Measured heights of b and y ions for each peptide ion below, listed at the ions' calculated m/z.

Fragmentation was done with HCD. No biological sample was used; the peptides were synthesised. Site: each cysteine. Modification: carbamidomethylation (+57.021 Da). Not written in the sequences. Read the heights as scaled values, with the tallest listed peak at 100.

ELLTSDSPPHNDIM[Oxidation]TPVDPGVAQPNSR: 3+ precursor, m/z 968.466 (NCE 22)
175.119 1 y1
243.134 23 b2
262.151 1 y2
301.156 1 y5(2+)
356.218 13 b3
376.194 1 y3
457.266 11 b4
463.246 61 y9(2+)
473.247 60 y4
520.760 17 y10(2+)
544.298 3 b5
601.305 17 y5
618.820 83 y12(2+)
653.799 2 b12(2+)
659.325 8 b6
669.344 25 y13(2+)
672.342 40 y6
710.341 6 b13(2+)
742.862 11 y14(2+)
746.357 14 b7
771.411 5 y7
783.859 16 b14(2+)
799.404 2 y15(2+)
828.432 7 y8
834.383 32 b15(2+)
843.409 1 b8
882.909 3 b16(2+)
913.939 1 y17(2+)
925.485 100 y9
932.443 19 b17(2+)
982.468 2 y18(2+)
989.957 41 b18(2+)
1030.995 3 y19(2+)
1038.483 3 b19(2+)
1040.512 30 y10
1066.994 3 b20(2+)
1077.521 1 b10
1079.521 22 y20(2+)
1116.528 11 b21(2+)
1123.037 15 y21(2+)
1139.580 5 y11
1152.047 6 b22(2+)
1180.550 8 y22(2+)
1191.564 1 b11
1216.076 13 b23(2+)
1224.066 15 y23(2+)
1236.633 32 y12
1274.590 17 y24(2+)
1306.591 2 b12
1321.624 1 b25(2+)
1331.132 5 y25(2+)
1337.681 8 y13
1365.140 1 b26(2+)
1419.675 7 b13
1484.716 2 y14
1566.710 7 b14
1667.758 13 b15
1863.879 2 b17
1978.906 5 b18

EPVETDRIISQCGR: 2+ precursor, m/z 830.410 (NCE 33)
175.119 5 y1
227.103 3 b2
232.140 3 y2
392.171 3 y3
495.269 40 y8(2+)
520.230 2 y4
603.306 15 y10(2+)
607.262 10 y5
667.828 2 y11(2+)
717.362 6 y12(2+)
720.346 9 y6
765.888 100 y13(2+)
827.389 2 b7
833.430 6 y7
989.531 2 y8
1053.557 2 b9
1485.700 3 b13

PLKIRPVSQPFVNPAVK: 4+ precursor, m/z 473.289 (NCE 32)
147.113 5 y1
159.113 1 y3(2+)
207.639 5 y4(2+)
211.144 7 b2
246.181 6 y2
264.661 1 y5(2+)
297.864 1 b8(3+)
304.716 1 b5(2+)
314.195 1 y6(2+)
317.218 3 y3
339.239 1 b3
340.550 3 b9(3+)
353.242 1 b6(2+)
372.901 1 b10(3+)
402.776 2 b7(2+)
414.271 32 y4
421.924 1 b11(3+)
436.255 7 y8(2+)
446.292 6 b8(2+)
452.323 1 b4
510.322 100 b9(2+)
528.314 19 y5
558.848 11 b10(2+)
608.424 1 b5
627.382 25 y6
632.382 11 b11(2+)
681.916 2 b12(2+)
738.938 1 b13(2+)
774.451 4 y7
776.454 1 y14(2+)
804.545 1 b7
871.504 2 y8
872.517 1 b16(2+)
891.577 1 b8
1019.636 3 b9

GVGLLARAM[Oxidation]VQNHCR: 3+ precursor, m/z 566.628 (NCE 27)
157.097 10 b2
214.119 8 b3
327.203 4 b4
335.150 1 y2
407.193 1 y6(2+)
440.287 1 b5
443.252 1 b9(2+)
472.209 1 y3
492.787 1 b10(2+)
586.251 3 y4
594.280 2 y9(2+)
629.798 25 y10(2+)
686.340 47 y11(2+)
714.310 2 y5
742.882 8 y12(2+)
762.382 1 b14(2+)
771.393 100 y13(2+)
813.378 1 y6
984.566 1 b10
1031.451 1 y8

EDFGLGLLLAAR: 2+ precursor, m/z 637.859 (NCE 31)
175.119 8 y1
245.077 19 b2
246.156 8 y2
317.193 17 y3
392.145 3 b3
430.277 20 y4
449.167 7 b4
543.361 32 y5
562.251 4 b5
656.445 14 y6
713.467 100 y7
732.356 3 b7
826.551 15 y8
883.572 36 y9
1030.641 10 y10

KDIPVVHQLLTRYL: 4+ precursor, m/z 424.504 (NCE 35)
132.102 7 y1
244.129 13 b2
276.661 1 y4(2+)
295.165 7 y2
306.512 1 b8(3+)
357.213 46 b3
395.235 16 b7(2+)
446.935 1 y11(3+)
451.266 16 y3
454.266 21 b4
459.264 45 b8(2+)
467.617 1 b12(3+)
515.806 7 b9(2+)
522.303 19 y8(2+)
552.314 100 y4
571.838 5 y9(2+)
572.348 4 b10(2+)
621.372 3 y10(2+)
652.403 9 b6
665.398 17 y5
669.898 2 y11(2+)
778.482 12 y6
789.462 14 b7
906.541 20 y7
917.520 3 b8
1043.600 2 y8

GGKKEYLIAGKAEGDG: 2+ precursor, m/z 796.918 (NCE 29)
191.066 9 y2
243.145 25 b3
248.088 13 y3
371.240 30 b4
377.130 11 y4
500.283 50 b5
573.338 16 b11(2+)
576.262 19 y6
608.856 35 b12(2+)
633.284 53 y7
663.346 36 b6
673.377 61 b13(2+)
675.849 20 y13(2+)
701.888 17 b14(2+)
704.321 100 y8
739.896 17 y14(2+)
759.402 87 b15(2+)
768.407 11 y15(2+)
776.430 62 b7
817.405 61 y9
889.514 79 b8
930.489 35 y10
960.551 44 b9
1017.573 13 b10
1093.552 45 y11
1145.668 20 b11
1216.705 12 b12
1222.595 39 y12
1350.690 10 y13

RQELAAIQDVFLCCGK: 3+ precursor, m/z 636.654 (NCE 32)
147.113 5 y1
204.134 5 y2
264.150 2 b4(2+)
285.167 1 b2
299.669 4 b5(2+)
319.143 1 y5(2+)
335.188 6 b6(2+)
364.165 21 y3
391.730 4 b7(2+)
392.678 3 y6(2+)
414.210 4 b3
442.212 1 y7(2+)
455.759 1 b8(2+)
513.272 8 b9(2+)
524.196 39 y4
527.294 9 b4
598.331 28 b5
636.341 11 b11(2+)
637.280 38 y5
669.368 100 b6
782.452 43 b7
784.348 51 y6
883.416 11 y7
910.510 5 b8
998.443 23 y8
1025.537 34 b9
1124.606 5 b10
1126.502 8 y9
1239.586 1 y10
1271.674 1 b11

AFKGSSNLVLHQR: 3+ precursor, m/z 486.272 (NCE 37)
175.119 26 y1
219.113 4 b2
220.622 14 y3(2+)
277.164 8 y4(2+)
303.178 22 y2
326.698 3 y5(2+)
346.672 1 b7(2+)
347.208 1 b3
383.240 2 y6(2+)
404.229 2 b4
440.236 54 y3
483.778 2 y8(2+)
491.261 2 b5
527.294 2 y9(2+)
553.320 100 y4
555.804 7 y10(2+)
578.293 3 b6
619.852 9 y11(2+)
652.389 44 y5
692.336 15 b7
765.473 10 y6
805.420 7 b8
879.516 5 y7
904.489 1 b9
966.548 3 y8
1053.580 2 y9
1110.601 6 y10

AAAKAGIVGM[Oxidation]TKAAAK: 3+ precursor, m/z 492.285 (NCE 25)
143.081 35 b2
147.113 75 y1
214.119 12 b3
218.150 18 y2
360.224 13 y4
368.705 14 y7(2+)
397.215 50 y8(2+)
413.251 11 b5
443.744 11 b10(2+)
446.750 37 y9(2+)
503.292 11 y10(2+)
531.802 39 y11(2+)
558.316 22 b12(2+)
567.321 91 y12(2+)
583.356 51 b7
589.367 14 y6
593.834 18 b13(2+)
629.353 100 b14(2+)
631.368 37 y13(2+)
664.871 81 b15(2+)
666.887 63 y14(2+)
702.406 18 y15(2+)
736.402 15 y7
739.446 15 b9
793.424 38 y8

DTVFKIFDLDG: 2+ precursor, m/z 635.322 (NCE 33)
191.066 100 y2
217.082 59 b2
304.150 13 y3
316.150 20 b3
419.177 4 y4
463.219 14 b4
483.750 4 b8(2+)
566.246 6 y5
591.314 12 b5
679.330 4 y6
704.398 36 b6
807.425 21 y7
851.466 21 b7
954.493 39 y8
966.493 56 b8
1053.562 10 y9
1079.577 9 b9